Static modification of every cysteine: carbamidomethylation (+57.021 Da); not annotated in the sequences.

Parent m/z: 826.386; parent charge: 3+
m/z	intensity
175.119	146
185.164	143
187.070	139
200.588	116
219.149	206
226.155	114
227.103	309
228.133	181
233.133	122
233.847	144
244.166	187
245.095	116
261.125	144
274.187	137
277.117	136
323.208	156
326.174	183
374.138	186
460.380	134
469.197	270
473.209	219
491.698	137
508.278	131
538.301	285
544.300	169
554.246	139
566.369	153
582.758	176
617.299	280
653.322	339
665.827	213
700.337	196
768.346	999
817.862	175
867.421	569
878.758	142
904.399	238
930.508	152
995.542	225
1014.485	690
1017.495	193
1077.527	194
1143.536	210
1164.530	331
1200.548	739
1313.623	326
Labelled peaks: 175.119: y1 +R, 274.187: y2 +V, 538.301: y4 +YT, 653.322: y5 +D, 768.346: y6 +D, 867.421: y7 +V, 1014.485: y8 +F, 1143.536: y9 +E, 1200.548: y10 +G, 1313.623: y11 +L, 228.133: b3 +AGV, 700.337: b7, 904.399: b9 +M(+15.99)G, 1017.495: b10 +L, 1164.530: b11 +M(+15.99), 187.070: internal GE, 233.133: internal LM(+15.99)-CO, 245.095: internal PM(+15.99), 261.125: internal LM(+15.99), 277.117: internal EF, 374.138: internal PM(+15.99)E, 473.209: internal VPM(+15.99)E
Proposed sequence: AGVPM(+15.99)EVM(+15.99)GLM(+15.99)LGEFVDDYTVR [almost certain, 99%]
Mods: oxidation on M5, oxidation on M8 and oxidation on M11; Chemical formula: C107H169N25O36S3; Calculated monoisotopic mass: 2476.1324 Da; Bond coverage: 14 of 21; Organism: Homo sapiens

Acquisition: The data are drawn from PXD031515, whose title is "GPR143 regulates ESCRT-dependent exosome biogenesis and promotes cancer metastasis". organism=Homo sapiens. The peptides were measured on Q Exactive.